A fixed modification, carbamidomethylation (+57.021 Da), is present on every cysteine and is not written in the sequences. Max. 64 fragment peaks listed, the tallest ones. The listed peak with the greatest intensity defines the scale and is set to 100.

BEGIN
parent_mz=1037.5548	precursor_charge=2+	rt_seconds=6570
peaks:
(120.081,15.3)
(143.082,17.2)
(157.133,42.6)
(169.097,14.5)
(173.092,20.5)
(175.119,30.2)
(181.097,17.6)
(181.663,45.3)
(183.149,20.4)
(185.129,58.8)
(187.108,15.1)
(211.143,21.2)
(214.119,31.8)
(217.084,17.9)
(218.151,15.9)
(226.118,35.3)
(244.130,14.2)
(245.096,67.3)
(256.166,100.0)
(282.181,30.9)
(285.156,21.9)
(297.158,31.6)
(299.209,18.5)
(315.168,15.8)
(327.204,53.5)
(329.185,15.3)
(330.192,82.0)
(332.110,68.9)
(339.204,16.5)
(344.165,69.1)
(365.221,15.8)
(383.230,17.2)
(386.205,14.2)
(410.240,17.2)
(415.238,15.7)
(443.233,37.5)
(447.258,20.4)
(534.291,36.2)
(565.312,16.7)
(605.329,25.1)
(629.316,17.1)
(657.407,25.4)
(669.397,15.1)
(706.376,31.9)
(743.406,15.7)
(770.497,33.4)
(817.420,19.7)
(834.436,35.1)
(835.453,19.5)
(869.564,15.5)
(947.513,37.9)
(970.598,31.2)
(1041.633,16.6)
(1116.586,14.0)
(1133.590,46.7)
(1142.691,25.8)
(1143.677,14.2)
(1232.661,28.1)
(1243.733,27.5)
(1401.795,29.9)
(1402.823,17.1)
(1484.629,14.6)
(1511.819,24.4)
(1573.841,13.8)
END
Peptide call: ALAAATPM(+15.99)VVWLQTASTQAK (secure, 99%)
Formula: C92H152N24O28S
Cleavages seen: 12 of 19
Protein: PPE family immunomodulator PPE68 (PPE68, P9WHW9)
Residues: 64-83
Protein's organism: Mycobacterium tuberculosis
Stretches of unproven order: A1-L2, A5-V9, T17-Q18, A19-K20
Fragment annotation: {"b3": 256.166, "int(PM(+15.99)V)": 344.165, "b2": 185.129, "b4": 327.204, "y10": 1133.590, "a2": 157.133, "y9": 947.513, "int(PM(+15.99)VV)": 443.233, "y5": 534.291, "int(AAT-18)": 226.118, "y8": 834.436, "y7": 706.376, "int(AAA)": 214.119, "y11": 1232.661, "y6": 605.329, "y14-64": 1511.819, "y4": 447.258, "a4": 299.209, "int(PM(+15.99)VVW)": 629.316, "y2": 218.151, "int(AAAT)": 315.168, "y3-17": 329.185, "int(AAT)": 244.130}

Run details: The sample material stems from Mycobacterium tuberculosis H37Rv. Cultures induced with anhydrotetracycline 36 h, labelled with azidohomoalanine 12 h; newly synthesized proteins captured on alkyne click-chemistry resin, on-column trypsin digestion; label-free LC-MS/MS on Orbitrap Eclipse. The proteins had been digested by trypsin. The peptides were measured on Orbitrap Eclipse.